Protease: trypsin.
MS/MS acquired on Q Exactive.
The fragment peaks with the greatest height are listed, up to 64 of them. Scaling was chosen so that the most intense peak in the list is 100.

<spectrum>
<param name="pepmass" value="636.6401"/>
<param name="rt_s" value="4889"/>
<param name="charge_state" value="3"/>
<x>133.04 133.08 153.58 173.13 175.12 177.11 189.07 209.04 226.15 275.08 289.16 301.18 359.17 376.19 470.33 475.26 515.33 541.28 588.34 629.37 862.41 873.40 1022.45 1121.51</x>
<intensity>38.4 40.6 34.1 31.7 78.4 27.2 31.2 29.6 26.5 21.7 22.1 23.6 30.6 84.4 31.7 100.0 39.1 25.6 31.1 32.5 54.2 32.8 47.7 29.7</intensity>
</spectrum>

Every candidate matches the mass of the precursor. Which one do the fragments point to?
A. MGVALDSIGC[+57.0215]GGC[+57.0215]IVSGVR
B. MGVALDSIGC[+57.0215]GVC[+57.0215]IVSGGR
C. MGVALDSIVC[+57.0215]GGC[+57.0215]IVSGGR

C (MGVALDSIVC[+57.0215]GGC[+57.0215]IVSGGR). How many b and y ions does each candidate match? 4 for A, 8 for B and 10 for C.

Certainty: near certain
Peak assignments:
  133.04 immonium C(cam)
  175.12 y1
  189.07 b2
  275.08 int C[+57.0215]GG
  289.16 y3
  359.17 b4
  376.19 y4
  475.26 y5
  588.34 y6
  862.41 y9
  1022.45 y10
  1121.51 y11